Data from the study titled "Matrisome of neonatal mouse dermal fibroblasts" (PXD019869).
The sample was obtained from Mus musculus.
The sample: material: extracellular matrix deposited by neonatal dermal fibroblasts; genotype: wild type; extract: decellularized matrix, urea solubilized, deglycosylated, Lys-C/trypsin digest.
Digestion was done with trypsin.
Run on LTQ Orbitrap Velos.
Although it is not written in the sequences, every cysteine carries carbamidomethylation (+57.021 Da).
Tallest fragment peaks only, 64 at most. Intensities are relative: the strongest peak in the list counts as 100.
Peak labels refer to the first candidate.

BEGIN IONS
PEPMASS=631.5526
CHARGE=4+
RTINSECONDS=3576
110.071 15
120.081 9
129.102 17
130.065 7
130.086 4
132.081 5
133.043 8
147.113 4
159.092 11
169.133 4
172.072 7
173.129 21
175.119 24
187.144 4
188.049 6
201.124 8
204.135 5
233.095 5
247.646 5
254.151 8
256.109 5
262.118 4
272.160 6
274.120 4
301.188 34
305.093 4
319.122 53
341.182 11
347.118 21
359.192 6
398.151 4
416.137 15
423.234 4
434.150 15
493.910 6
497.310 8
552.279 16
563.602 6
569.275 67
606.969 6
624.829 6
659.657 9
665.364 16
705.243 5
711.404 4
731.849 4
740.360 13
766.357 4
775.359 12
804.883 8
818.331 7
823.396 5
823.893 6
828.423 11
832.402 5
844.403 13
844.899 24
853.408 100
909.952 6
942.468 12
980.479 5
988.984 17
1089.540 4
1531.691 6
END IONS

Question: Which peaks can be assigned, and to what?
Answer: 175.119 [y1]; 247.646 [y3^2]; 624.829 [y10^2]; 740.360 [y12^2]; 493.910 [y12^3]; 804.883 [y13^2]; 853.408 [y14^2]; 569.275 [y14^3]; 909.952 [y15^2]; 606.969 [y15^3]; 988.984 [y17^2]; 659.657 [y17^3]; 347.118 [b2]; 434.150 [b3]; 731.849 [y12-NH3^2]; 844.403 [y14-H2O^2]; 844.899 [y14-NH3^2]; 980.479 [y17-NH3^2]; 416.137 [b3-H2O]; 133.043 [a1]; 319.122 [a2]; 173.129 [internal SI-CO]; 201.124 [internal SI]; 254.151 [internal IGT-H2O]; 256.109 [internal WS-H2O]; 272.160 [internal IGT]; 274.120 [internal WS]; 359.192 [internal SIGT]; 159.092 [W immonium]

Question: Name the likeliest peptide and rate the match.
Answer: CWSIGTIPEACPVRGSEEYRR
Chance of being right: 99%
Likely co-fragmented peptide: MEHCFLKWDEDECIHPVPGK [z=4] - 147.113 [y1]; 204.135 [y2]; 301.188 [y3]; 398.151 [b3]; 497.310 [y5]; 818.331 [b6]